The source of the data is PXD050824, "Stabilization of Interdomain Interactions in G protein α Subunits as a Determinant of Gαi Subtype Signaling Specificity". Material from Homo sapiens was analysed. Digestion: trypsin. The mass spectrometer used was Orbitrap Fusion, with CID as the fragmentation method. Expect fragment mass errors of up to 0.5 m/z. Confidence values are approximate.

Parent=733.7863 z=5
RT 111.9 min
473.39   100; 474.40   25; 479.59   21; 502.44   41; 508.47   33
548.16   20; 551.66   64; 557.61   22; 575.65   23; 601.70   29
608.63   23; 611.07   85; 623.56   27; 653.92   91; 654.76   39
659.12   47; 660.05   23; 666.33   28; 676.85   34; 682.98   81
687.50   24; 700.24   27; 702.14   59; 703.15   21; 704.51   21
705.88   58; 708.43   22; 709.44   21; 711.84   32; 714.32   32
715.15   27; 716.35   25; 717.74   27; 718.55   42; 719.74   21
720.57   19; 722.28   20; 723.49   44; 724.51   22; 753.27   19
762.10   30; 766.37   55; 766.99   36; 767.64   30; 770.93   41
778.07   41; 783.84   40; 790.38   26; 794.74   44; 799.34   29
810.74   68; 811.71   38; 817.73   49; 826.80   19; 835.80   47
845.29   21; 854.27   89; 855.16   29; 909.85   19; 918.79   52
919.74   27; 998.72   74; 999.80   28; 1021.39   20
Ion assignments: {"473.39": "y2 +PK[TMT6plex]", "687.50": "y4 +TL", "854.27": "y13²⁺", "918.79": "y14²⁺ +E", "998.72": "y15²⁺ +C[Carbamidomethyl]", "575.65": "b7²⁺", "718.55": "b10²⁺ +ASQ", "762.10": "b11²⁺ +S", "611.07": "b8²⁺ or b13³⁺", "474.40": "y2 iso1"}
Potential peptides:
- [TMT6plex]-LGK[TMT6plex]PSAHASQSFC[Carbamidomethyl]ESSSETPFHFTLPK[TMT6plex] - 99%
Modified residues: a TMT 6/10/11-plex tag on the N-terminus, a TMT 6/10/11-plex tag on K3, carbamidomethylation on C13 and a TMT 6/10/11-plex tag on K27
Elemental formula: C156[13C]12H257N38[15N]3O48S
Precursor error: -0.4 ppm
Share of listed intensity explained: 23%
Source protein: TP53-binding protein 1 (TP53BP1, Q12888)
Position in protein: 884-910
Order not fixed by the main ion series: L1-H7, A8-Q10, S15-F23, T24-L25, P26-K27